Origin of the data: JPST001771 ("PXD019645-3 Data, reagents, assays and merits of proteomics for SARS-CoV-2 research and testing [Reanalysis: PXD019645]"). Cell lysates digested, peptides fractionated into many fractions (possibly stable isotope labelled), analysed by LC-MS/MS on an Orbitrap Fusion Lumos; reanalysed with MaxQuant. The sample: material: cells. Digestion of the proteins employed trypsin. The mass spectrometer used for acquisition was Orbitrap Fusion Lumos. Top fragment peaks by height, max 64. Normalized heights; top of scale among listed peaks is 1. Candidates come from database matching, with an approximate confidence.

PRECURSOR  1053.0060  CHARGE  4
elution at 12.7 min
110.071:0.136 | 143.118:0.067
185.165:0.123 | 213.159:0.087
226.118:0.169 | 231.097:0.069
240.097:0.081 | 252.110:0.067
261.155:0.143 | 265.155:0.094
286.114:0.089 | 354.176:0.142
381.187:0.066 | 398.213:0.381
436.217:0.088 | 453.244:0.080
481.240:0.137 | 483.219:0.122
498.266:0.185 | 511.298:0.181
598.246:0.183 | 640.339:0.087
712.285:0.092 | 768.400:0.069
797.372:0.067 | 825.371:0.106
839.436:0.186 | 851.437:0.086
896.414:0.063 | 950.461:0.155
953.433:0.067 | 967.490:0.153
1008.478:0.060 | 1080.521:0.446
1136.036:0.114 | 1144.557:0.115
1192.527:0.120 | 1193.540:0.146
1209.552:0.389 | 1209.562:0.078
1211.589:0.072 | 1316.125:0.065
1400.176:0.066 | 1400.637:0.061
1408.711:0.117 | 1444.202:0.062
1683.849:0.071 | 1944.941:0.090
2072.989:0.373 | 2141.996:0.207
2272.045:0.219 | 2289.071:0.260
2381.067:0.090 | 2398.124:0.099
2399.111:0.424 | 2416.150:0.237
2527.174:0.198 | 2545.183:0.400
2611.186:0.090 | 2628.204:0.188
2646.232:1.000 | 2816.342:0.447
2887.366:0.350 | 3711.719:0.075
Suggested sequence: VLNGNPQQEDGGLAGITEQQSGAFDRWEMIQAQELHNK (confidence 99%)
Modified residues: none
Chemical formula: C179H278N54O62S
Mass error: -0.8 ppm
Bonds covered: 22 of 37
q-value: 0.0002
Precursor neutral mass: 4207.995 Da
Peak annotations: 2646.232 (y(22)); 2816.342 (y(24)); 1080.521 (y(18)^2); 2399.111 (y(20)-NH3); 2545.183 (y(21)); 1209.552 (b(12)); 398.213 (y(3)); 2072.989 (y(17)); 2887.366 (y(25)); 2416.150 (y(20)); 2141.996 (y(18)-H2O); 2527.174 (b(25)); 2628.204 (y(22)-H2O); 839.436 (y(7)); 498.266 (b(5)); 598.246 (PQQED internal); 511.298 (y(4)); 226.118 (PQ internal); 950.461 (y(8)-NH3); 967.490 (y(8)); 1193.540 (b(12)-NH3 13C); 261.155 (y(2)); 354.176 (PQQ internal); 481.240 (b(5)-NH3); 110.071 (imm(H)); 185.165 (a(2)); 483.219 (PQQE internal); 1192.527 (b(12)-NH3); 1144.557 (y(19)^2); 1136.036 (y(19)-NH3^2); 2398.124 (y(20)-H2O); 1944.941 (y(15)); 286.114 (NGN internal); 640.339 (y(5)); 213.159 (b(2)); 851.437 (b(8)); 3711.719 (y(33)); 768.400 (y(6)); 231.097 (TE internal); 252.110 (HN internal); 1400.176 (y(24)-NH3^2); 381.187 (y(3)-NH3); 1444.202 (y(25)^2); 1008.478 (y(16)^2)